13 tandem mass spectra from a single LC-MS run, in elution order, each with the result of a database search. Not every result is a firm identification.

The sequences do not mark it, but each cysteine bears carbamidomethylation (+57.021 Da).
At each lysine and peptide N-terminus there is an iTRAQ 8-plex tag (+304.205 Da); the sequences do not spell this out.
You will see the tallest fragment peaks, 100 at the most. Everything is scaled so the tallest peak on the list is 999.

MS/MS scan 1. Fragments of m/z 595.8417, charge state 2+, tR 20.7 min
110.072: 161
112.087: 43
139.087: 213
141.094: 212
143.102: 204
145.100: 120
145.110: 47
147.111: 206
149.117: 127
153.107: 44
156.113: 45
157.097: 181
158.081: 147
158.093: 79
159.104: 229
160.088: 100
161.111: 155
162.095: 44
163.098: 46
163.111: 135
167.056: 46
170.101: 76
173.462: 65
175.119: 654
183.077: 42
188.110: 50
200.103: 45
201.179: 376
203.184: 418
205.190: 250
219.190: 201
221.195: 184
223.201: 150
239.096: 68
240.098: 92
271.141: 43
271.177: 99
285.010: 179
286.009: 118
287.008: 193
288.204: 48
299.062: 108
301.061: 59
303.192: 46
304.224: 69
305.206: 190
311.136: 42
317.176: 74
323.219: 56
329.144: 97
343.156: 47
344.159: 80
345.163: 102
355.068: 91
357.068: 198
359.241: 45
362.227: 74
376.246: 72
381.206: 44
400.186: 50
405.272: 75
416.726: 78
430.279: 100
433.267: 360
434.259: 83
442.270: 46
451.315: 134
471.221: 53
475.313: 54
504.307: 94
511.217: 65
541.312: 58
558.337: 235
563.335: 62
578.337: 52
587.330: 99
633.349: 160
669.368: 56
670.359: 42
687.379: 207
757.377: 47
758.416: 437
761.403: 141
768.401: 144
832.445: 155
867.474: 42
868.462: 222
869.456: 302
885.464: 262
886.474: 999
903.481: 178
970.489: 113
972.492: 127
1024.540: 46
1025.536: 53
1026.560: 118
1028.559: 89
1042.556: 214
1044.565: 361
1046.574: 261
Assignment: QAEQAALR (almost certain, 99%)
Elemental formula: C43[13C]7H87N16[15N]O16
Precursor error: -2.8 ppm
Cleavage: one end was not made by the enzyme
Order not shown by the fragments: none
Fragment ions: R-NH3 immonium 112.087 | y(1)-NH3 158.093 | y(1) 175.119 | internal QAA 271.141 | y(2)-NH3 271.177 | y(2) 288.204 | internal AEQ-H2O 311.136 | internal AEQ 329.144 | y(3) 359.241 | internal AEQA 400.186 | a(1) 405.272 | y(4) 430.279 | b(1) 433.267 | b(2) 504.307 | y(5)-NH3 541.312 | y(5) 558.337 | parent-NH3++ 587.330 | b(3) 633.349 | y(6)-H2O 669.368 | y(6)-NH3 670.359 | y(6) 687.379 | y(7) 758.416 | b(4) 761.403 | b(5) 832.445 | b(6)-H2O 885.464 | b(6) 903.481

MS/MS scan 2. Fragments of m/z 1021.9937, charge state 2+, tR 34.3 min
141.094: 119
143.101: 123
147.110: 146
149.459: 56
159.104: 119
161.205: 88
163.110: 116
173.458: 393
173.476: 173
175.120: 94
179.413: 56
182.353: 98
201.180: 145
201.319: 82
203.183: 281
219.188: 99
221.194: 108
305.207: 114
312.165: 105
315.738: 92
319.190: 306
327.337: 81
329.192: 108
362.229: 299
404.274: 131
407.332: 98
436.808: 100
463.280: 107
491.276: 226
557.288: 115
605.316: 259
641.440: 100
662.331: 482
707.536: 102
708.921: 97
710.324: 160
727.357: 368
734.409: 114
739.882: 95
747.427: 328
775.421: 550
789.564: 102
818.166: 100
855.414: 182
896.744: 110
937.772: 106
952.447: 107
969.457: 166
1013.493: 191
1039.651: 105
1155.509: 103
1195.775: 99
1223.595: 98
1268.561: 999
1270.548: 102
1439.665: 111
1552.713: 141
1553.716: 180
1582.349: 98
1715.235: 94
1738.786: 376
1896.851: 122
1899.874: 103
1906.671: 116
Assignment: GENGLP[+15.9949]GENGAP[+15.9949]GPMGPR (more likely than not, 70%)
Fragment ions: y(1) 175.120 | y(3)-NH3 312.165 | y(3) 329.192 | b(1) 362.229 | a(2) 463.280 | b(2) 491.276 | y(5) 557.288 | b(3) 605.316 | b(4) 662.331 | y(7)-NH3 710.324 | y(7) 727.357 | a(5) 747.427 | b(5) 775.421 | y(9) 855.414 | y(10) 969.457 | parent-NH3++ 1013.493 | y(12) 1155.509 | y(13) 1268.561 | y(16) 1552.713 | y(16) isotope 1553.716

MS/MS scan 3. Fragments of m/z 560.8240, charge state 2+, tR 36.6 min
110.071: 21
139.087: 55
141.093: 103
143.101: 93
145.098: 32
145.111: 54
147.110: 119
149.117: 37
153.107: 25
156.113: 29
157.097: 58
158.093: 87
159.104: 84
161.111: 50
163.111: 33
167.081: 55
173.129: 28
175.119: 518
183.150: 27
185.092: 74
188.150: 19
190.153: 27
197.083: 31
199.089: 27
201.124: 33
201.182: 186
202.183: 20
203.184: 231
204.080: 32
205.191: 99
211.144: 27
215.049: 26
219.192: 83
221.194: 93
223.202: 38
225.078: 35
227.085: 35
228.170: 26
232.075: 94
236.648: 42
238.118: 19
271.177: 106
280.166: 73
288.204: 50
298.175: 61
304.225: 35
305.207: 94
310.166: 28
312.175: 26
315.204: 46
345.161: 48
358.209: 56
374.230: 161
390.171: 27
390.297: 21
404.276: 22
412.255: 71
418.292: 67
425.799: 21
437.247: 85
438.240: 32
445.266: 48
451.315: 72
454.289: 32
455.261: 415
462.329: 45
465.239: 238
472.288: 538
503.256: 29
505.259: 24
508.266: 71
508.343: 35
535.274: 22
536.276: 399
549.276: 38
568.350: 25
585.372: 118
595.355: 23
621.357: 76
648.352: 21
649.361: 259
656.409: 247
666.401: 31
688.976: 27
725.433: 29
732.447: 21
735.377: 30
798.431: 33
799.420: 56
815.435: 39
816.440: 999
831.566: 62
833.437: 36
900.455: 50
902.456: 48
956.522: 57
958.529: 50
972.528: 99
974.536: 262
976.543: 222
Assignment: CAIPSLR (highly likely, 90%)
Elemental formula: C41[13C]7H85N14[15N]O13S
Precursor error: -3.8 ppm
Cleavage: one end was not made by the enzyme
Order not shown by the fragments: P4-S5
Fragment ions: y(1)-NH3 158.093 | y(1) 175.119 | y(4)++ 236.648 | y(2)-NH3 271.177 | internal IPS-H2O 280.166 | y(2) 288.204 | internal IPS 298.175 | y(3)-NH3 358.209 | a(1) 437.247 | y(4)-NH3 455.261 | b(1) 465.239 | y(4) 472.288 | b(2) 536.276 | y(5)-NH3 568.350 | y(5) 585.372 | b(3) 649.361 | y(6) 656.409 | b(5)-H2O 815.435

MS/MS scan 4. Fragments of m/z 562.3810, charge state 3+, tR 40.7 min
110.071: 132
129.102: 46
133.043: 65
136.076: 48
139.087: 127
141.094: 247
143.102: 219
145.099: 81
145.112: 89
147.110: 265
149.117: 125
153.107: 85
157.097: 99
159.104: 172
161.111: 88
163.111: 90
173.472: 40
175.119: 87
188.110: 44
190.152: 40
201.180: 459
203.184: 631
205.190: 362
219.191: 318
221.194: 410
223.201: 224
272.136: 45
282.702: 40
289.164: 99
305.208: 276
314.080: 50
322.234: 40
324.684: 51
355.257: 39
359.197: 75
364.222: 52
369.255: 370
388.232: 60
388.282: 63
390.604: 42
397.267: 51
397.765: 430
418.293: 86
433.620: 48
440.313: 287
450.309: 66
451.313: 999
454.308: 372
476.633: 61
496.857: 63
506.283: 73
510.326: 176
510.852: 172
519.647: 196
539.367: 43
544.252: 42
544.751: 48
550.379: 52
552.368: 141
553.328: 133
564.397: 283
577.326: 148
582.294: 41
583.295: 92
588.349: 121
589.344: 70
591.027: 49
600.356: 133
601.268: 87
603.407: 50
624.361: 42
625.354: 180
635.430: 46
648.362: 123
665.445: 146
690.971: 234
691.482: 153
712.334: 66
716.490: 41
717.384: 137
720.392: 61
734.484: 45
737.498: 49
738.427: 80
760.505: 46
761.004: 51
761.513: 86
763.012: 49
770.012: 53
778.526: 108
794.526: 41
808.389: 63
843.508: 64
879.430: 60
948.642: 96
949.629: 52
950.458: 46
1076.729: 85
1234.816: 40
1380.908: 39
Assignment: not identified

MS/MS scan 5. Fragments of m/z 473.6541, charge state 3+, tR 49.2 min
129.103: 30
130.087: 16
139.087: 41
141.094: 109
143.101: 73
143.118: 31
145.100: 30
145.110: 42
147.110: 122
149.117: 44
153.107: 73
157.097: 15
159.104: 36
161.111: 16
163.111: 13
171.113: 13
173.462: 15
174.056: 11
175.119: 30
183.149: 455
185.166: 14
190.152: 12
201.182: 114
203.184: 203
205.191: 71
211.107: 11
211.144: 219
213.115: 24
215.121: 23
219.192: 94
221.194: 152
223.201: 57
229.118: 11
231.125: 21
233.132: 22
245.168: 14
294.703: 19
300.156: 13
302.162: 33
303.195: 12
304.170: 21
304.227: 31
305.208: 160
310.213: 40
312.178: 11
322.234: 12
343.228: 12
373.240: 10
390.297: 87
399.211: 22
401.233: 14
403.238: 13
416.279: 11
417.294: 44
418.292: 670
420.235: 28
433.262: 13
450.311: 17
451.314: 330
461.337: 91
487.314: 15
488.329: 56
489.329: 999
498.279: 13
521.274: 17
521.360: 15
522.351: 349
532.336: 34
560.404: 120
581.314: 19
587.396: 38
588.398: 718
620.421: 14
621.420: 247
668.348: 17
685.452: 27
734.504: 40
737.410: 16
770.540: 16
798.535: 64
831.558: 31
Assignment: LAVPIVAK (almost certain, 99%)
Elemental formula: C53[13C]14H119N15[15N]2O15
Precursor error: -5.4 ppm
Cleavage: one end was not made by the enzyme
Order not shown by the fragments: none
Fragment ions: internal AV-CO 143.118 | internal AV 171.113 | internal PI-CO 183.149 | internal PI 211.144 | internal VPI 310.213 | a(1) 390.297 | y(5)++ 416.279 | b(1) 418.292 | y(1) 451.314 | a(2) 461.337 | b(2) 489.329 | y(2) 522.351 | a(3) 560.404 | b(3) 588.398 | y(3) 621.420 | b(4) 685.452 | y(4) 734.504 | a(5) 770.540 | b(5) 798.535 | y(5) 831.558

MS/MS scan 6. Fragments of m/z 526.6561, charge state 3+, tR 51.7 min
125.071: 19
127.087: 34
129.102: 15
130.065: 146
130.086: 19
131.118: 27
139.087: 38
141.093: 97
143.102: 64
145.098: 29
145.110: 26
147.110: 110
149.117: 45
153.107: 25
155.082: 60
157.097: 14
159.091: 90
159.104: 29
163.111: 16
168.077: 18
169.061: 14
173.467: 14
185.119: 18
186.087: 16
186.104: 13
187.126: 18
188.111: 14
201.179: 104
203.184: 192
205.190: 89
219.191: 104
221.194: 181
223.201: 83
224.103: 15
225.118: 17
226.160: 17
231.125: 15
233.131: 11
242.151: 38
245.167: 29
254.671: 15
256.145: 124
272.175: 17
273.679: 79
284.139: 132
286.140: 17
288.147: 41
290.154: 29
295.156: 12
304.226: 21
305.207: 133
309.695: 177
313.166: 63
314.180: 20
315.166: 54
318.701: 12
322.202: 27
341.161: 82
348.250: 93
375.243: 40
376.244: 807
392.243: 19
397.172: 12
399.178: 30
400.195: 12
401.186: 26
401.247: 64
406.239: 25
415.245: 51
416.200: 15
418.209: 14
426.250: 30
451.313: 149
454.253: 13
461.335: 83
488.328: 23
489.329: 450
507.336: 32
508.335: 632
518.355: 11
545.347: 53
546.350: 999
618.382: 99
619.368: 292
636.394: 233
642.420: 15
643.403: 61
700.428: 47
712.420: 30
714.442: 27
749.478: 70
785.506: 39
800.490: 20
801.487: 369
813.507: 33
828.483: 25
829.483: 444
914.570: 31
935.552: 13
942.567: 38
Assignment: AIGPWIQGK (almost certain, 99%)
Elemental formula: C60[13C]14H120N18[15N]2O17
Precursor error: -5.4 ppm
Cleavage: one end was not made by the enzyme
Order not shown by the fragments: none
Fragment ions: internal GP-CO 127.087 | internal GP 155.082 | W immonium 159.091 | internal QG 186.087 | y(1)++ 226.160 | y(2)++ 254.671 | internal PW-CO 256.145 | internal PW 284.139 | y(3)++ 318.701 | a(1) 348.250 | y(4)++ 375.243 | b(1) 376.244 | y(1) 451.313 | a(2) 461.335 | b(2) 489.329 | y(2) 508.335 | a(3) 518.355 | b(3) 546.350 | y(3)-H2O 618.382 | y(3)-NH3 619.368 | y(3) 636.394 | b(4) 643.403 | y(4) 749.478 | a(5) 801.487 | b(5) 829.483 | a(6) 914.570 | y(5) 935.552 | b(6) 942.567

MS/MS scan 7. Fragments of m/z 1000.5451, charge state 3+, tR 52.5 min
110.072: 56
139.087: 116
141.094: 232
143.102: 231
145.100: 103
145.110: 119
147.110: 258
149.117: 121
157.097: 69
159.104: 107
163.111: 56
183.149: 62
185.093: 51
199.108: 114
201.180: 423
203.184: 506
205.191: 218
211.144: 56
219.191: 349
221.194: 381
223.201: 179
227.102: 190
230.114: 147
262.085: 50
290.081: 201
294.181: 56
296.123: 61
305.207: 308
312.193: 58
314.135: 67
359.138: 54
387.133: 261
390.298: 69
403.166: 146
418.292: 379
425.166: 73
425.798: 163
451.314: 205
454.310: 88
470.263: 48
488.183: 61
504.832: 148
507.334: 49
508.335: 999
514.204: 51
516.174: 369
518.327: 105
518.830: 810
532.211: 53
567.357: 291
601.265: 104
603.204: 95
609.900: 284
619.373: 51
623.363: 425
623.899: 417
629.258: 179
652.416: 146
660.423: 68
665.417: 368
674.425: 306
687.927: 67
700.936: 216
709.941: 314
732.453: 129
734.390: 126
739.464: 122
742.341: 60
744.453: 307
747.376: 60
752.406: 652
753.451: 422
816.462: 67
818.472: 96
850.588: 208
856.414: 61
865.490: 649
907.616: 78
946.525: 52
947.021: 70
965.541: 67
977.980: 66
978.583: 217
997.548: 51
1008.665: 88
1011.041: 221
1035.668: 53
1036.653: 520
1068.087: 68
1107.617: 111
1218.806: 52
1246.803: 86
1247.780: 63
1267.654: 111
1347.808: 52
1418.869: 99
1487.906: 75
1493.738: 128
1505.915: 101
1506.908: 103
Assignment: LKGEPLTASPECEIIEDGK selected as M+1 (almost certain, 99%)
Elemental formula: C110[13C]21H220N31[15N]3O42S
Order not shown by the fragments: P10-E11
Fragment ions: internal SP-CO 157.097 | internal PL-CO 183.149 | internal SP 185.093 | internal EP-CO 199.108 | internal PL 211.144 | internal EP 227.102 | internal EC-CO 262.085 | internal EC 290.081 | internal SPE-H2O 296.123 | internal SPE 314.135 | internal PEC 387.133 | a(1) 390.298 | b(1) 418.292 | b(2)++ 425.798 | y(1) 451.314 | b(3)++ 454.310 | y(2) 508.335 | internal PECE 516.174 | b(4)++ 518.830 | b(5)++ 567.357 | y(3) 623.363 | b(6)++ 623.899 | internal PECEI 629.258 | b(7)-H2O++ 665.417 | b(7)++ 674.425 | b(8)-H2O++ 700.936 | b(8)++ 709.941 | y(4)-H2O 734.390 | internal PECEII 742.341 | b(9)-H2O++ 744.453 | y(10)++ 747.376 | y(4) 752.406 | b(9)++ 753.451 | b(2) 850.588 | y(5) 865.490 | b(3) 907.616 | b(12)++ 946.525 | b(12)++ isotope 947.021 | y(6) 978.583 | a(4) 1008.665 | b(13)++ 1011.041 | b(4) 1036.653 | y(7) 1107.617 | b(6) 1246.803 | y(8) 1267.654 | b(8) 1418.869 | b(9)-H2O 1487.906 | y(10) 1493.738 | b(9) 1505.915 | b(9) isotope 1506.908

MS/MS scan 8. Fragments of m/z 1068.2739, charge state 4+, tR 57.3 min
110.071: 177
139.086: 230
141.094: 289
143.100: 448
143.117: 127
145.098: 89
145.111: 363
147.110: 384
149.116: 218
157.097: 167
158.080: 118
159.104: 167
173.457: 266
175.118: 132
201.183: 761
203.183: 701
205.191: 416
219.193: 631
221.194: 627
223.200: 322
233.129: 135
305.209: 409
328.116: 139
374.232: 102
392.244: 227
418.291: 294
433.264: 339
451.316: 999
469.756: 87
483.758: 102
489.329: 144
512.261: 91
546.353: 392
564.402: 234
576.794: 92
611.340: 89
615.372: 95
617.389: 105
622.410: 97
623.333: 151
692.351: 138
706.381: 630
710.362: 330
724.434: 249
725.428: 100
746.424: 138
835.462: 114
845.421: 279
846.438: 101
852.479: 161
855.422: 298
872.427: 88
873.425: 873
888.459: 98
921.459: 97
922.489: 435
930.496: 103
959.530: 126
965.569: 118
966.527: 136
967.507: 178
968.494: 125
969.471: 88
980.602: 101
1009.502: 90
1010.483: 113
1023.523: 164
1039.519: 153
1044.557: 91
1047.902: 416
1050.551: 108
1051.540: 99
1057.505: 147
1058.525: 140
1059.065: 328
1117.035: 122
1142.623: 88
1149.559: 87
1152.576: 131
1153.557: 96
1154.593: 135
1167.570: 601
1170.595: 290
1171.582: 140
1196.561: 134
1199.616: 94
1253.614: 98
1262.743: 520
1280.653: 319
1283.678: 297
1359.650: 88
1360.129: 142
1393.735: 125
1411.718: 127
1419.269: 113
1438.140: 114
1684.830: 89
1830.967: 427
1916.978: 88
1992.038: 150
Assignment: QICPYGSGIIVGPDDSAVDMDECKEPDVCK selected as M+3 (almost certain, 99%)
Elemental formula: C160[13C]21H292N45[15N]3O61S4
Order not shown by the fragments: P4-G6, S7-G8, V11-A17, V18-K24, P26-V28
Fragment ions: whole tag 305.209 | b(1) 433.264 | y(1) 451.316 | b(2) 546.353 | y(2) 611.340 | b(3) 706.381 | y(5) 922.489 | b(6) 1023.523 | y(6) 1051.540 | y(13)++ 1117.035 | b(8)-H2O 1149.559 | b(8) 1167.570 | b(9) 1280.653 | b(10) 1393.735

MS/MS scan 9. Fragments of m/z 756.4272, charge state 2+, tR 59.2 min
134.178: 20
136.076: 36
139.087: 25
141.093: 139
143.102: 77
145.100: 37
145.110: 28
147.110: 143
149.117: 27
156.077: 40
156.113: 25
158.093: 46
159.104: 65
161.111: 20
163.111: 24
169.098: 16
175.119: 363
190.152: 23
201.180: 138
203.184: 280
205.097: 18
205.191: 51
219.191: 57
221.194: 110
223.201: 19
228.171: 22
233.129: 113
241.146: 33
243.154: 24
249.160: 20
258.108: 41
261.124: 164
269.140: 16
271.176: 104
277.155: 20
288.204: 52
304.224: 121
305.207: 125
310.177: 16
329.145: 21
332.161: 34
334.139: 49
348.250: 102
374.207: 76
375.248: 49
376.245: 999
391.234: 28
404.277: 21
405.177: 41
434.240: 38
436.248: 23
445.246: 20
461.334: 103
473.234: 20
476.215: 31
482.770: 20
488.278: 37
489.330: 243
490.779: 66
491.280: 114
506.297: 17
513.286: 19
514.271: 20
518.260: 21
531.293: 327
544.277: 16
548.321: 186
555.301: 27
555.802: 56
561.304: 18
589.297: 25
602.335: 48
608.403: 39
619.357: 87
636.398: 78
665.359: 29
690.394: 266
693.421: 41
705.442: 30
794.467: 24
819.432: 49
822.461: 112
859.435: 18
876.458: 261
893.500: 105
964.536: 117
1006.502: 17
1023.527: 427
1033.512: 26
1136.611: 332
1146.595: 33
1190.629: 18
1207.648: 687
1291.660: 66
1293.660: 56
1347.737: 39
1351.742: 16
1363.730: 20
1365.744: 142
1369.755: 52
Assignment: AIFGEAAPYLR (almost certain, 99%)
Elemental formula: C64[13C]7H110N17[15N]O18
Precursor error: -3.5 ppm
Cleavage: one end was not made by the enzyme
Order not shown by the fragments: P8-Y9
Fragment ions: Y immonium 136.076 | y(1)-NH3 158.093 | internal AP 169.098 | y(1) 175.119 | internal FG 205.097 | internal PY-CO 233.129 | internal YL-CO 249.160 | internal GEA 258.108 | internal PY 261.124 | y(2)-NH3 271.176 | internal YL 277.155 | y(2) 288.204 | y(5)++ 310.177 | internal GEAA 329.145 | internal APY 332.161 | internal FGE 334.139 | a(1) 348.250 | internal PYL 374.207 | b(1) 376.245 | internal FGEA 405.177 | y(3)-NH3 434.240 | internal APYL 445.246 | a(2) 461.334 | b(2) 489.330 | y(4)-NH3 531.293 | y(4) 548.321 | y(5)-NH3 602.335 | a(3) 608.403 | y(5) 619.357 | b(3) 636.398 | y(6) 690.394 | b(4) 693.421 | a(5) 794.467 | y(7) 819.432 | b(5) 822.461 | y(8)-NH3 859.435 | y(8) 876.458 | b(6) 893.500 | b(7) 964.536 | y(9)-NH3 1006.502 | y(9) 1023.527 | y(10) 1136.611

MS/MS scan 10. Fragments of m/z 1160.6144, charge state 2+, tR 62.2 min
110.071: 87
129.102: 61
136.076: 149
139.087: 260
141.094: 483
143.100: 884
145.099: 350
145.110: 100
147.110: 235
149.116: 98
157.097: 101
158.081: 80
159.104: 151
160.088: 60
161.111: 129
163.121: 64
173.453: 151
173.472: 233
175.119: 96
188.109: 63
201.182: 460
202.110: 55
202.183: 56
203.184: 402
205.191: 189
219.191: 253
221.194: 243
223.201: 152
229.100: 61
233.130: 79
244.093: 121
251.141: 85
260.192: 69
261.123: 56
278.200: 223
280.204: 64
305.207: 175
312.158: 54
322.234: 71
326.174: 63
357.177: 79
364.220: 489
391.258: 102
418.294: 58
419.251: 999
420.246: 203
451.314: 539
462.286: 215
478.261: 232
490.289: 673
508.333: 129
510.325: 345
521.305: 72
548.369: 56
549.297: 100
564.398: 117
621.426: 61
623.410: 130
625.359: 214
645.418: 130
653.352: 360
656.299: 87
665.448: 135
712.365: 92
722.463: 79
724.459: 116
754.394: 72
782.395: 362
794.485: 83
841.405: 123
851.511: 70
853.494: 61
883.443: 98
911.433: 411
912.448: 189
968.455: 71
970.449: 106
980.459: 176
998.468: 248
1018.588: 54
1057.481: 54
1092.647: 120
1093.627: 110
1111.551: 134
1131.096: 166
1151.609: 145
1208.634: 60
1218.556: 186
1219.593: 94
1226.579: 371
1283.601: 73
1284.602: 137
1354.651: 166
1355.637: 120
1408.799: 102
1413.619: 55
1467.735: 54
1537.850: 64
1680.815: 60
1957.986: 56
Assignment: NAYEESLEHLETFK selected as M+2 (almost certain, 99%)
Elemental formula: C90[13C]14H160N24[15N]2O33
Order not shown by the fragments: E8-F13
Fragment ions: H immonium 110.071 | Y immonium 136.076 | a(1) 391.258 | b(1) 419.251 | y(1) 451.314 | b(2) 490.289 | a(3) 625.359 | b(3) 653.352 | a(4) 754.394 | b(4) 782.395 | a(5) 883.443 | b(5) 911.433 | b(6)-H2O 980.459 | b(6) 998.468 | b(7) 1111.551

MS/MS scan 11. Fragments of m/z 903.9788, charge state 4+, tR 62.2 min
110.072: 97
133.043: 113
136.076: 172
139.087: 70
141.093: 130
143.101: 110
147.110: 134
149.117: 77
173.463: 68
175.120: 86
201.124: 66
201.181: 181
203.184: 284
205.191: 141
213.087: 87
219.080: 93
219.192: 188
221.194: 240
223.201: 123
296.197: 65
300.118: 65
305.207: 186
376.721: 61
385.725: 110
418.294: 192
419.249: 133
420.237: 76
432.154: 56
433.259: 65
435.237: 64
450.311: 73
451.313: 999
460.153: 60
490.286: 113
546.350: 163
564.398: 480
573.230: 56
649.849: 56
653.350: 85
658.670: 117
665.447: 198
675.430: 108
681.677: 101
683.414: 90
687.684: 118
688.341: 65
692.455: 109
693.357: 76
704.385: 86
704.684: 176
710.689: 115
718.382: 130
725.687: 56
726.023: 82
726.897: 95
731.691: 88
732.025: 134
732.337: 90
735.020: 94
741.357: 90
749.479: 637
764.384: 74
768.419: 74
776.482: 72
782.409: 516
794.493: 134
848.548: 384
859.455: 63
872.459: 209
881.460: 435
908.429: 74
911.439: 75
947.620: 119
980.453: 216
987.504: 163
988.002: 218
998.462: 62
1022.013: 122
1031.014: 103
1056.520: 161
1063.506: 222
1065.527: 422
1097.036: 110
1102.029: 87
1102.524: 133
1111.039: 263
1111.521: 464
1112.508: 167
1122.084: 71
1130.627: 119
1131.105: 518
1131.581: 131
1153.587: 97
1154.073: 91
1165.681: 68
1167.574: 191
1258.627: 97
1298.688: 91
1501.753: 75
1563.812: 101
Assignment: IQHSITAQDHQPTPDSCIISMVVGQLK selected as M+1 (almost certain, 99%)
Elemental formula: C142[13C]14H259N43[15N]2O48S2
Taxon: Sus scrofa
Order not shown by the fragments: I5-D9, P12-T13, P14-D15, S20-M21
Fragment ions: H immonium 110.072 | C(cam) immonium 133.043 | internal SI 201.124 | internal PD 213.087 | internal SM 219.080 | internal PDS 300.118 | b(4)-H2O++ 376.721 | b(4)++ 385.725 | b(1) 418.294 | b(5)-H2O++ 433.259 | y(1) 451.313 | b(2) 546.350 | y(2) 564.398 | internal PDSCI 573.230 | b(9)++ 649.849 | b(15)+++ 658.670 | y(3)-NH3 675.430 | b(3) 683.414 | b(16)+++ 687.684 | y(3) 692.455 | b(10)++ 718.382 | y(4) 749.479 | b(11)++ 782.409 | y(5) 848.548 | b(13)-H2O++ 872.459 | b(13)++ 881.460 | y(6) 947.620 | b(15)++ 987.504 | b(15)++ isotope 988.002 | b(16)-H2O++ 1022.013 | b(16)++ 1031.014 | y(26)+++ 1065.527 | b(17)-H2O++ 1102.029 | b(17)-NH3++ 1102.524 | b(17)++ 1111.039 | y(8) 1165.681 | b(18)++ 1167.574 | b(20)-H2O++ 1258.627 | b(9) 1298.688 | b(11) 1563.812

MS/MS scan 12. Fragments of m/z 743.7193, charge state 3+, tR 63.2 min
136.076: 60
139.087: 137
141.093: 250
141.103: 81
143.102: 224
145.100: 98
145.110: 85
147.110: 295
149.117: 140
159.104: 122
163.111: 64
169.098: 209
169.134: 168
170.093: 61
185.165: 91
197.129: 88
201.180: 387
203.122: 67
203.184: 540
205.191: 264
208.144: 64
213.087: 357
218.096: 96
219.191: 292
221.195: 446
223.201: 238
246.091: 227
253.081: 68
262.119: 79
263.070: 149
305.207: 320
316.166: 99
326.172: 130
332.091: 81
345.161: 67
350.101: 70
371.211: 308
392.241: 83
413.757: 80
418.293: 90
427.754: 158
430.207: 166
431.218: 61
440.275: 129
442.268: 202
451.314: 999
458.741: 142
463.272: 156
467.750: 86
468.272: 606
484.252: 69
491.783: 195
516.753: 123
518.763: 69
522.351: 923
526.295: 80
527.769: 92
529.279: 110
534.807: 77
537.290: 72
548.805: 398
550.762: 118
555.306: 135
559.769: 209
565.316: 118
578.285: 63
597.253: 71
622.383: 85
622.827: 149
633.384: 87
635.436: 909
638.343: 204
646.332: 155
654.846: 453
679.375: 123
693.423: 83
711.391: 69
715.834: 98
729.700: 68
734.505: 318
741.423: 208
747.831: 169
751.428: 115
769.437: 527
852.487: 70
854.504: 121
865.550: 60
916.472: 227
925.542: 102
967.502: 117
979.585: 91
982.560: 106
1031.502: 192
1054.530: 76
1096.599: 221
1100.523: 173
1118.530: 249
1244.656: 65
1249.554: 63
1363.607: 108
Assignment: YSTLM[+15.9949]DSMNMVLAK selected as M+1 (almost certain, 99%)
Elemental formula: C82[13C]14H162N22[15N]2O29S3
Order not shown by the fragments: T3-L4
Fragment ions: Y immonium 136.076 | internal M[+15.9949]DS-H2O 332.091 | internal M[+15.9949]DS 350.101 | a(1) 440.275 | y(1) 451.314 | b(1) 468.272 | y(2) 522.351 | b(2)-H2O 537.290 | b(2) 555.306 | y(3) 635.436 | b(3)-H2O 638.343 | y(4) 734.505 | b(4)-H2O 751.428 | b(4) 769.437 | y(5) 865.550 | b(5) 916.472 | b(6)-CH4SO 967.502 | y(6) 979.585 | b(6) 1031.502 | b(7)-CH4SO 1054.530 | b(7)-H2O 1100.523 | b(7) 1118.530 | b(8) 1249.554 | b(9) 1363.607

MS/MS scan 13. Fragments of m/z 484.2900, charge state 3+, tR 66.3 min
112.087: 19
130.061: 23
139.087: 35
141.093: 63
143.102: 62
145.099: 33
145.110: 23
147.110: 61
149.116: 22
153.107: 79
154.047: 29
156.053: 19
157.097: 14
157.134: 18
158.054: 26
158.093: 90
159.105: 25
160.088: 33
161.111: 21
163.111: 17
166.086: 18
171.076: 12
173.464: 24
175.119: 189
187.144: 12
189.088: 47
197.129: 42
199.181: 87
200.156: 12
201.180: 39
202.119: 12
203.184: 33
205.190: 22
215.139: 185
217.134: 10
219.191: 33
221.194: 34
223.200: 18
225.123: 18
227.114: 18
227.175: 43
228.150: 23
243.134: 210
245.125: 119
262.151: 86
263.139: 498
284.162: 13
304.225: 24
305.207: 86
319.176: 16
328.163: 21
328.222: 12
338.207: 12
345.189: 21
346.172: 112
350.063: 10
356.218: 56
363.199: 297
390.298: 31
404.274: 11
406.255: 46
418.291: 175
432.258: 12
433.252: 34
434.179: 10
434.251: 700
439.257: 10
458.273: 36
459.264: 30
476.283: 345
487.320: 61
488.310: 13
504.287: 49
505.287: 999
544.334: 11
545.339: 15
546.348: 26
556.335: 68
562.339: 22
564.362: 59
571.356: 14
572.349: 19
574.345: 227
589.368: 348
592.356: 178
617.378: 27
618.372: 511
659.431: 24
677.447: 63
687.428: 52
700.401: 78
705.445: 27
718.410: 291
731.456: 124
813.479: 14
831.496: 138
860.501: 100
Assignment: EAILELITSR selected as M+2 (almost certain, 99%)
Elemental formula: C57[13C]7H113N16[15N]O20
Order not shown by the fragments: none
Fragment ions: R-NH3 immonium 112.087 | y(1)-NH3 158.093 | internal TS-H2O 171.076 | y(1) 175.119 | internal IT-CO 187.144 | internal TS 189.088 | internal IT-H2O 197.129 | internal IL-CO 199.181 | internal IT 215.139 | internal LE-H2O 225.123 | internal IL 227.175 | internal LE 243.134 | y(2)-NH3 245.125 | y(2) 262.151 | internal LIT 328.222 | internal ILE-H2O 338.207 | y(3)-H2O 345.189 | y(3)-NH3 346.172 | internal ILE 356.218 | y(3) 363.199 | a(1) 406.255 | b(1) 434.251 | y(4)-H2O 458.273 | y(4) 476.283 | b(2) 505.287 | y(5)-H2O 571.356 | y(5) 589.368 | b(3) 618.372 | y(6)-H2O 700.401 | y(6) 718.410 | b(4) 731.456 | y(7)-H2O 813.479 | y(7) 831.496 | b(5) 860.501

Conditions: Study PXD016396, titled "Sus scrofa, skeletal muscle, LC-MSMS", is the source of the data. The origin of the sample is Sus scrofa domesticus. Sample conditions: run type: fraction series; strain: Duroc x Landrace x Large White crossbred; material: longissimus dorsi skeletal muscle; multiplexed diets: control (1.31% lysine), lysine deficiency (0.83% lysine), lysine rescue, pooled reference; fraction: 8. Cleavage enzyme: trypsin. Instrument: Orbitrap Fusion, HCD.